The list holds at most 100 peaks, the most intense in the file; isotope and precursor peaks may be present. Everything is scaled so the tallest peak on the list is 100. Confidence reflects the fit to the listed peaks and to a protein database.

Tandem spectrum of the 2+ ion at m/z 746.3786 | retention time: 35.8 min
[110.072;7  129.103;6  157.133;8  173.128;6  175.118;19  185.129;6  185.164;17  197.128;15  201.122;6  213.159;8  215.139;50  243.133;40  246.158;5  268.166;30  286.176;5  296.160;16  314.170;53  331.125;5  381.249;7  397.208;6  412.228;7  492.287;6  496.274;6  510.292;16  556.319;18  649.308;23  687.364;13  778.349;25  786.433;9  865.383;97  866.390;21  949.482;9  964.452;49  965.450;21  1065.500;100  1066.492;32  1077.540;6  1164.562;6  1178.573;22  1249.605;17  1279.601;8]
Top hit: ELALTVSESNAAMR
Probability correct: 99%
Other possibilities: none
Mods: none
Chemical formula: C61H106N18O23S
Explained intensity: 73%
Bonds covered: 8 of 13
Protein match: DUF2987 domain-containing protein (CCNA_02338, A0A0H3C8T8)
Taxon: Caulobacter vibrioides
Order taken from the database: E1-L2, S9-M13
Fragment matches: 157.133 = internal-LA-28; 173.128 = internal-TV-28; 175.118 = y1; 185.129 = internal-LA; 201.122 = internal-TV; 215.139 = a2; 243.133 = b2; 286.176 = a3; 296.160 = b3-18; 314.170 = b3; 331.125 = internal-ESN; 510.292 = b5-18; 649.308 = y6; 778.349 = y7; 865.383 = y8; 866.390 = y8 iso1; 964.452 = y9; 965.450 = y9 iso1; 1065.500 = y10; 1178.573 = y11; 1249.605 = y12

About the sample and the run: organism=Caulobacter vibrioides. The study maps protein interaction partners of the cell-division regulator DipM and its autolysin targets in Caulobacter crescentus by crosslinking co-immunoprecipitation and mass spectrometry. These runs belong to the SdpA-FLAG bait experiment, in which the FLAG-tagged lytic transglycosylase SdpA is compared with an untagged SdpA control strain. The enzyme used for digestion was trypsin. Measured on Q Exactive Plus (HCD).